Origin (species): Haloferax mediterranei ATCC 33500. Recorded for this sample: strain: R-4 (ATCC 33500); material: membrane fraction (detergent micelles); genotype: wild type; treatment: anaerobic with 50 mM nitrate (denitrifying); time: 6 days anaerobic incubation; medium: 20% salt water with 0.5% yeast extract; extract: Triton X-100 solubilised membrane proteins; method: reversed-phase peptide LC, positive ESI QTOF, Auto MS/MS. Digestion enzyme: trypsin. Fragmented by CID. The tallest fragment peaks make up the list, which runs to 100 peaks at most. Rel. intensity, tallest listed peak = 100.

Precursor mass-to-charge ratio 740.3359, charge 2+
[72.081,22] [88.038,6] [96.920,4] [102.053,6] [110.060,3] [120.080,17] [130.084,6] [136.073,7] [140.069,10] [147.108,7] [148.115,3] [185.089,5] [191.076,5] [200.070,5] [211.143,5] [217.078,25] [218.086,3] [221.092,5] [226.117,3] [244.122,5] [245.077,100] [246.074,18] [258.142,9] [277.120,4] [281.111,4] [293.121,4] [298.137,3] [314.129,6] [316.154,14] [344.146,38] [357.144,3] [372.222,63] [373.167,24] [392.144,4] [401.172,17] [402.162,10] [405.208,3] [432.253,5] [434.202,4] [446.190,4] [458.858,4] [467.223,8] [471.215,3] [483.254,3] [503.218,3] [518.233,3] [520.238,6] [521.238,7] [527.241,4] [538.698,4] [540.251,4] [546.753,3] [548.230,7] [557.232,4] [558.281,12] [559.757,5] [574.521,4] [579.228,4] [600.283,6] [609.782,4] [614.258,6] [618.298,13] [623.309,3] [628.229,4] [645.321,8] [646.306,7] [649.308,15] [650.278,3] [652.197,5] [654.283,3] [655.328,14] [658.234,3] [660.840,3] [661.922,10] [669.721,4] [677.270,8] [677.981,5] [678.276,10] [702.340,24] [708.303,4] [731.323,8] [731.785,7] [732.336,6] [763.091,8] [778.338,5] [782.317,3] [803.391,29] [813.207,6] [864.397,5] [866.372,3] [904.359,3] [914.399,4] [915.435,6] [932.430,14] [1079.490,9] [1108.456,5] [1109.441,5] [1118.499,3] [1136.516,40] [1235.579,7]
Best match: DEVGFETGSGEPQK - 0.99
PTMs: none
Chemical formula: C62H94N16O26
Theoretical neutral mass: 1478.6525 Da
Error: +3.2 ppm
Backbone bonds with an ion: 9 of 13
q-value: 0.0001
Protein: Large ribosomal subunit protein uL11 (rplK, I3R886)
Organism: Haloferax mediterranei
What each peak is:
m/z 372.222: y3
m/z 558.281: y5
m/z 645.321: y6
m/z 702.340: y7
m/z 803.391: y8
m/z 932.430: y9
m/z 1079.490: y10
m/z 540.251: y10(2+)
m/z 1136.516: y11
m/z 1235.579: y12
m/z 618.298: y12(2+)
m/z 245.077: b2
m/z 344.146: b3
m/z 401.172: b4
m/z 548.230: b5
m/z 677.270: b6
m/z 778.338: b7
m/z 1108.456: b11
m/z 130.084: y1-NH3
m/z 258.142: y2-NH3
m/z 483.254: y4-H2O
m/z 1118.499: y11-H2O
m/z 559.757: y11-H2O(2+)
m/z 609.782: y12-NH3(2+)
m/z 904.359: b9-H2O
m/z 88.038: a1
m/z 217.078: a2
m/z 316.154: a3
m/z 520.238: a5
m/z 731.323: p-H2O(2+)
m/z 226.117: internal PQ
m/z 277.120: internal FE
m/z 72.081: V immonium
m/z 120.080: F immonium